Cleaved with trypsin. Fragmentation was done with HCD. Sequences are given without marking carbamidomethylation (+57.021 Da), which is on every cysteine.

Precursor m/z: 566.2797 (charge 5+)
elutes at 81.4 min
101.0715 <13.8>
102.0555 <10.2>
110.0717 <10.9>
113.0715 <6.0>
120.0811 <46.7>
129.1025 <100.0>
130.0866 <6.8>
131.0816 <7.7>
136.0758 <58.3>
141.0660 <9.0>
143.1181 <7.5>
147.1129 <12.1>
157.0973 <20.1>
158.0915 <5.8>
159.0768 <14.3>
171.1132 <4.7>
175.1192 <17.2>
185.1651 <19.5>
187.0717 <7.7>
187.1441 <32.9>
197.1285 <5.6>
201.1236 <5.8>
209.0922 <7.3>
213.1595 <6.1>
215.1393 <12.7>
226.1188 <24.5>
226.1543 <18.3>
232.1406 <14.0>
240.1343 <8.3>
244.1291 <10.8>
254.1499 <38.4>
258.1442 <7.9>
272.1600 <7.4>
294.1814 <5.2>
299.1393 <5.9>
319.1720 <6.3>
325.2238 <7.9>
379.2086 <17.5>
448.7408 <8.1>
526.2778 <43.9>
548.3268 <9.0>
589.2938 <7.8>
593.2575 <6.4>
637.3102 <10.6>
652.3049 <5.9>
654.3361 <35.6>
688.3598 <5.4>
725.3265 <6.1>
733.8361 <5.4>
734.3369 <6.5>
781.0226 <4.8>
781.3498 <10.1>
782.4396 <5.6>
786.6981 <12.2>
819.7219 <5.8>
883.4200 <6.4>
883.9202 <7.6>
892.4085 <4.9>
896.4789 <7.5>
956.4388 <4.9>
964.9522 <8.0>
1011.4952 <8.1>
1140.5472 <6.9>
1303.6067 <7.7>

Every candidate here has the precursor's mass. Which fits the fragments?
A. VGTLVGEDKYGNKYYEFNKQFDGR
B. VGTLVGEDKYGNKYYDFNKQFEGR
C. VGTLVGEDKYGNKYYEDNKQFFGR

C = VGTLVGEDKYGNKYYEDNKQFFGR. b and y ion matches: 13 for A, 12 for B and 18 for C.

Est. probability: 0.99
Fragment annotation: 101.0715 [immonium Q]; 102.0555 [immonium E]; 120.0811 [immonium F]; 129.1025 [a2]; 131.0816 [int. GT-CO]; 136.0758 [immonium Y]; 141.0660 [int. GT-H2O]; 157.0973 [b2]; 158.0915 [y1-NH3]; 159.0768 [int. GT]; 175.1192 [y1]; 185.1651 [int. LV-CO]; 187.0717 [int. GE]; 187.1441 [int. TL-CO]; 197.1285 [int. TL-H2O]; 213.1595 [int. LV]; 215.1393 [int. TL]; 232.1406 [y2]; 240.1343 [b3-H2O]; 244.1291 [int. DK]; 254.1499 [int. GTL-H2O]; 258.1442 [b3]; 272.1600 [int. GTL]; 379.2086 [y3]; 448.7408 [y7^2]; 526.2778 [y4]; 637.3102 [y5-NH3]; 652.3049 [y10^2]; 654.3361 [y5]; 725.3265 [y11-NH3^2]; 733.8361 [y11^2]; 734.3369 [y11^2 13C]; 786.6981 [y19^3]; 819.7219 [y20^3]; 883.4200 [y14^2]; 883.9202 [y14^2 13C]; 896.4789 [y7]; 956.4388 [y15-NH3^2]; 964.9522 [y15^2]; 1011.4952 [y8]; 1140.5472 [y9]; 1303.6067 [y10]